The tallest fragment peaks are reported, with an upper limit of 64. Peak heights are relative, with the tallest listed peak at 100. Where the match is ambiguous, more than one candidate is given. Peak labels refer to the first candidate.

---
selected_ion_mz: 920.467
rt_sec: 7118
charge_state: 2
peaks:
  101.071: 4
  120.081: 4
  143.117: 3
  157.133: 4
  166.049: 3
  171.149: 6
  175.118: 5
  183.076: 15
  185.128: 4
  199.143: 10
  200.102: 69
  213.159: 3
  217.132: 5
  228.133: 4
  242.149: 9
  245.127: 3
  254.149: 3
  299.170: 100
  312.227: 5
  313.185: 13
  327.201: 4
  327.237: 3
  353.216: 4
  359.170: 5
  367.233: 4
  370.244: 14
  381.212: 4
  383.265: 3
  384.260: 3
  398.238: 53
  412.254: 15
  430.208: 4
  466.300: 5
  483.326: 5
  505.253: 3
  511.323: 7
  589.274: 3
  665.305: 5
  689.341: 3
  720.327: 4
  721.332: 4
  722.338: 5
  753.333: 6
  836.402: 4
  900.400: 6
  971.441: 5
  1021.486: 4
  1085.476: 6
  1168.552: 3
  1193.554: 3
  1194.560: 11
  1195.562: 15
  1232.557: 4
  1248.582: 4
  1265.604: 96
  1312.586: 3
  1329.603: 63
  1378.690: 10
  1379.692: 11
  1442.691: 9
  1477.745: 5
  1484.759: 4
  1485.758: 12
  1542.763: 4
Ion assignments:
- y1 +R, 175.12
- y7, 753.33
- y8 +F, 900.40
- y9 +A, 971.44
- y10 +N, 1085.48
- y11 +F, 1232.56
- y12 +P, 1329.60
- y12(2+), 665.31
- y13 +I, 1442.69
- b2 +AQ, 200.10
- b3 +V, 299.17
- b4 +V, 398.24
- b5 +I, 511.32
- y7-CH4SO, 689.34
- y8-CH4SO, 836.40
- y10-CH4SO, 1021.49
- y11-CH4SO, 1168.55
- y12-CH4SO, 1265.60
- y12-NH3, 1312.59
- y13-CH4SO, 1378.69
- b2-NH3, 183.08
- b4-NH3, 381.21
- a4, 370.24
- a5, 483.33
- VV-CO internal, 171.15
- VV internal, 199.14
- VI internal, 213.16
- PF-CO internal, 217.13
- QV internal, 228.13
- PF internal, 245.13
- VVI internal, 312.23
- QVV internal, 327.20
- PFN internal, 359.17
- PFNA internal, 430.21
- imm. Q, 101.07
- imm. F, 120.08
- y13-CH4SO+i, 1379.69
Matches: {"AQVVIPFNAFGTM(+15.99)AMAR": "55%", "AQVVIPFNAFGTMAM(+15.99)AR": "45%"}
Positional isomers that this scan does not fully resolve.

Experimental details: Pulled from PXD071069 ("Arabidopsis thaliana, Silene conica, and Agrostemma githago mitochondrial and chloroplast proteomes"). Conditions of this sample: organism: Arabidopsis thaliana; strain: Col-0; material: purified chloroplasts from rosette leaves; time: about 9 weeks after sowing; medium: potting mix, short day (10 h light); extract: PreOmics iST lysis, S-trap tryptic digest. The proteins had been digested by trypsin. Tandem mass spectra were obtained on Q Exactive HF by means of HCD fragmentation.